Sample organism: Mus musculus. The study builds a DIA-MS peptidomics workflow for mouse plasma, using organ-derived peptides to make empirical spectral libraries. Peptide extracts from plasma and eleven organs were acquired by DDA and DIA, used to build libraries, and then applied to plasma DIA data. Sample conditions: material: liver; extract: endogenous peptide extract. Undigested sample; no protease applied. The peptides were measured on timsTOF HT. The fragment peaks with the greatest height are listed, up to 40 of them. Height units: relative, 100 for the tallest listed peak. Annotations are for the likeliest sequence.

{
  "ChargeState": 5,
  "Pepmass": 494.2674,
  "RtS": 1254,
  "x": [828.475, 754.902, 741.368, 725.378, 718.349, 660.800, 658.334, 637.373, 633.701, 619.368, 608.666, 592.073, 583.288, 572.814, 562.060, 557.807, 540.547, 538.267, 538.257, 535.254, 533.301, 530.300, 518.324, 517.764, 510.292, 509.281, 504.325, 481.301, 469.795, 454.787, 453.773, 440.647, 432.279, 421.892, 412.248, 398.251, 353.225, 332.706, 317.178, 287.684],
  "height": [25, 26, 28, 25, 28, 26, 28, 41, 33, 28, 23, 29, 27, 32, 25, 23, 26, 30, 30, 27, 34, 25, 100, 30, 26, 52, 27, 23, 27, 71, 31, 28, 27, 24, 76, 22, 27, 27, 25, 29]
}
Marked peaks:
412.248	b8^2
518.324	b10^2
538.267	y10^2
Top hit: SVKAKTAHIVLEDGTKMKGYSFG
Estimated confidence: 60%
Alternatives: another sequence or form, probability 40%